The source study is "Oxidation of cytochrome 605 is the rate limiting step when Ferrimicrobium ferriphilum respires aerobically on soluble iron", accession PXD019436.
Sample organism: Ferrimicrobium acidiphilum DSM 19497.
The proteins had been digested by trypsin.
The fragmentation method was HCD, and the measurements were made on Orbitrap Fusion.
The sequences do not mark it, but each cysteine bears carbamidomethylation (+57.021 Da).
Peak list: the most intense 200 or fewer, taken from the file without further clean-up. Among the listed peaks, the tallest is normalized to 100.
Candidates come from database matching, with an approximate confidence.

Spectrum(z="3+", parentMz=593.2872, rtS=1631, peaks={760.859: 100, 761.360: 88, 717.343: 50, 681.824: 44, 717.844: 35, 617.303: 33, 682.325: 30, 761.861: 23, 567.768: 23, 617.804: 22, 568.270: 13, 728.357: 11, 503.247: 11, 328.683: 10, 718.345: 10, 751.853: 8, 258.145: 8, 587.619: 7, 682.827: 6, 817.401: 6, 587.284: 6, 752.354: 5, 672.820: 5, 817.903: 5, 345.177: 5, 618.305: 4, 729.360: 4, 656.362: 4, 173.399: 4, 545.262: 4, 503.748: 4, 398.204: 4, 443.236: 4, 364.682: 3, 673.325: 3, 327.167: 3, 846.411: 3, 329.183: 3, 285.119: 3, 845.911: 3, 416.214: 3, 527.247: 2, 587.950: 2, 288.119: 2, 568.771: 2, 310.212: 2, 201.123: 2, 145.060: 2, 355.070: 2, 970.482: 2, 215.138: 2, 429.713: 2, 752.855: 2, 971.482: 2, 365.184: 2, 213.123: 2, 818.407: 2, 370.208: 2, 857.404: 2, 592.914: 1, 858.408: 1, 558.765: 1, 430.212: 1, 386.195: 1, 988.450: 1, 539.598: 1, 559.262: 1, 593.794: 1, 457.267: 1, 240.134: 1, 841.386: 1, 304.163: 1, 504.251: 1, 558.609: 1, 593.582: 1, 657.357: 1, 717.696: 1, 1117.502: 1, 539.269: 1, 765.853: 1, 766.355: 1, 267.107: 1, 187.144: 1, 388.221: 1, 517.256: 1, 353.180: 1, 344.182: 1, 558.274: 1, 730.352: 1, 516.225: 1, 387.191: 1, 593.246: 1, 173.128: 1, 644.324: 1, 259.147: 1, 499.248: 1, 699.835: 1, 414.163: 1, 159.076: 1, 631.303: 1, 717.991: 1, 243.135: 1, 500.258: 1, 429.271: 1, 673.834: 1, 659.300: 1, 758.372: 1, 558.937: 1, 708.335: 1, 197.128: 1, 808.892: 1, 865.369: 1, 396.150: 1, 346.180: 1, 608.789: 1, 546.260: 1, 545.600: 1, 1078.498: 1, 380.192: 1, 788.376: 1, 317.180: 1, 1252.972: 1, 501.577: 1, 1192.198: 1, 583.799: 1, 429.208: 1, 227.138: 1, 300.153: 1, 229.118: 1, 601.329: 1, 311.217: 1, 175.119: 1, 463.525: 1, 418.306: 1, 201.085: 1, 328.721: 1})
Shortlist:
1. SGLSAQ[+0.9840]VEFSDGRPGGGR | 0.99
Error: +0.4 ppm; Matched intensity: 88%; Backbone bonds with an ion: 13 of 17; Protein match: Uncharacterized protein (FEAC_07620, A0A0D8FVL6)
Fragment matches:
175.119  y1
443.236  y5
656.362  y7
328.683  y7²⁺
386.195  y8²⁺
429.713  y9²⁺
503.247  y10²⁺
567.768  y11²⁺
617.303  y12²⁺
681.824  y13²⁺
717.343  y14²⁺
760.859  y15²⁺
817.401  y16²⁺
845.911  y17²⁺
145.060  b2
258.145  b3
345.177  b4
416.214  b5
545.262  b6
644.324  b7
841.386  y9-NH3
1117.502  y11-NH3
558.765  y11-H2O²⁺
608.789  y12-NH3²⁺
672.820  y13-H2O²⁺
751.853  y15-H2O²⁺
808.892  y16-NH3²⁺
240.134  b3-H2O
327.167  b4-H2O
398.204  b5-H2O
527.247  b6-H2O
317.180  a4
388.221  a5
587.284  precursor-H2O³⁺
159.076  SA internal
173.128  LS-CO internal
201.085  AQ[+0.9840] internal
201.123  LS internal
229.118  Q[+0.9840]V internal
288.119  SAQ[+0.9840] internal
300.153  AQ[+0.9840]V internal
329.183  GLSA internal
387.191  SAQ[+0.9840]V internal
259.147  b3 isotope
346.180  b4 isotope
430.212  y9²⁺ isotope
503.748  y10²⁺ isotope
504.251  y10²⁺ 2nd isotope
546.260  b6 isotope
559.262  y11-H2O²⁺ isotope
568.270  y11²⁺ isotope
568.771  y11²⁺ 2nd isotope
587.619  precursor-H2O³⁺ isotope
587.950  precursor-H2O³⁺ 2nd isotope
617.804  y12²⁺ isotope
618.305  y12²⁺ 2nd isotope
673.325  y13-H2O²⁺ isotope
682.325  y13²⁺ isotope
682.827  y13²⁺ 2nd isotope
717.844  y14²⁺ isotope
718.345  y14²⁺ 2nd isotope
752.354  y15-H2O²⁺ isotope
752.855  y15-H2O²⁺ 2nd isotope
761.360  y15²⁺ isotope
761.861  y15²⁺ 2nd isotope
817.903  y16²⁺ isotope
818.407  y16²⁺ 2nd isotope
846.411  y17²⁺ isotope